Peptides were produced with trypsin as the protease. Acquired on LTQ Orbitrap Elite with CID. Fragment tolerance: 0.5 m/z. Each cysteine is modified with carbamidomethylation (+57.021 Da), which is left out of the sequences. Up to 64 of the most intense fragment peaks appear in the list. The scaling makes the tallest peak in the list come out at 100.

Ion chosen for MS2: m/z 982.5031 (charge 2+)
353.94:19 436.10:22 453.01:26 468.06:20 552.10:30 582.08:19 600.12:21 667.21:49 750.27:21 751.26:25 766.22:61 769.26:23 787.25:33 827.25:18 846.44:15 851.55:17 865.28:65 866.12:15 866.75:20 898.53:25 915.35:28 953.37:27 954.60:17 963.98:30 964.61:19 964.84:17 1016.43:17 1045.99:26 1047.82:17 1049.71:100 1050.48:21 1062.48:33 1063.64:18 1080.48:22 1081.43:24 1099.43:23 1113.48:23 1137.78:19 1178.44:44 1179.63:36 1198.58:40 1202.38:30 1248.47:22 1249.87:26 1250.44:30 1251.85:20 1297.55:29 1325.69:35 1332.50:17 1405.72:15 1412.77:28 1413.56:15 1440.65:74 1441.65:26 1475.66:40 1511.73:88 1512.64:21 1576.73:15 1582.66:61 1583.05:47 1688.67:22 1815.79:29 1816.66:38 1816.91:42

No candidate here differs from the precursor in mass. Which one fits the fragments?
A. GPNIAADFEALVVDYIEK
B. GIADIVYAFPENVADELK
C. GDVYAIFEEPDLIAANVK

Answer: A

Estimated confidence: 99%
Peak labels: 552.10: y4; 667.21: y5; 766.22: y6; 865.28: y7; 1049.71: y9; 1178.44: y10; 1325.69: y11; 1440.65: y12; 1511.73: y13; 1582.66: y14; 453.01: b5; 915.35: b9; 1099.43: b11; 1198.58: b12; 1297.55: b13; 1412.77: b14; 1688.67: b16; 436.10: b5-NH3; 769.26: b8-NH3; 1081.43: b11-H2O; 866.12: y7 M+1; 1179.63: y10 M+1; 1441.65: y12 M+1; 1512.64: y13 M+1